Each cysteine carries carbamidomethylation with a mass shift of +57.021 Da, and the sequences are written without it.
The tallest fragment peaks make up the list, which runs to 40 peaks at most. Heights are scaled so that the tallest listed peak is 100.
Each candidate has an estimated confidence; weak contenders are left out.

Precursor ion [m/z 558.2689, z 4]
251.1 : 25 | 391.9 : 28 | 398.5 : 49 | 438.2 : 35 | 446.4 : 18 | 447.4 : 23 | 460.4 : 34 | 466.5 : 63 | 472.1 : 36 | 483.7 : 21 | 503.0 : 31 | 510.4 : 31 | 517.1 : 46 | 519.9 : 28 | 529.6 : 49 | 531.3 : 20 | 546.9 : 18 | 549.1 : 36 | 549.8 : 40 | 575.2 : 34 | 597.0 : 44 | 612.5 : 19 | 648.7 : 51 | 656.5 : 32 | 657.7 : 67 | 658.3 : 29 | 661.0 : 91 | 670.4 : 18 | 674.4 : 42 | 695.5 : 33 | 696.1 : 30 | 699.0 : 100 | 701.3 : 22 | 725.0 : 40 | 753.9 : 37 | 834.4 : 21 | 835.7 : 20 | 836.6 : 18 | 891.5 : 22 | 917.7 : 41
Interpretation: HLKEHHHICFGCNYHLK [99%]
Modifications: only the fixed ones; Chemical formula: C99H144N32O24S2; Monoisotopic mass: 2229.0473 Da; Bond coverage: 12 of 16; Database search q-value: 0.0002; Observed mass: 2229.046 Da; Order not shown by the fragments: H1-L2, K3-E4, N13-Y14, H15-L16
Ion assignments:
- b2+, 251.1
- b6++, 391.9
- b9+++, 398.5
- y10+++, 438.2
- y7++, 446.4
- b10+++, 447.4
- b7++, 460.4
- b11+++, 466.5
- y11+++, 483.7
- b8++, 517.1
- y8++ or b12+++, 519.9
- y12+++, 529.6
- y13+++, 575.2
- b9++, 597.0
- y10++, 656.5
- y15+++, 661.0
- b10++, 670.4
- y5+, 674.4
- b16+++, 695.5
- b11++, 699.0
- y11++, 725.0
- y6+, 834.4
- y7+, 891.5
- b14++, 917.7

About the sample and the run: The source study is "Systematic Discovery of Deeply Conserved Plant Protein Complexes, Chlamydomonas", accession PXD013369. Sample from Chlamydomonas reinhardtii. Sample conditions: run type: fraction series; strain: UTEX 2337 (cell wall-less); material: whole cells; extract: nuclear extract (CelLytic PN kit); method: size exclusion fractionation (BioSep-SEC-s4000), Orbitrap Fusion; fraction: 27. Digested with trypsin. MS2 resolution: low (0.5 m/z tolerance).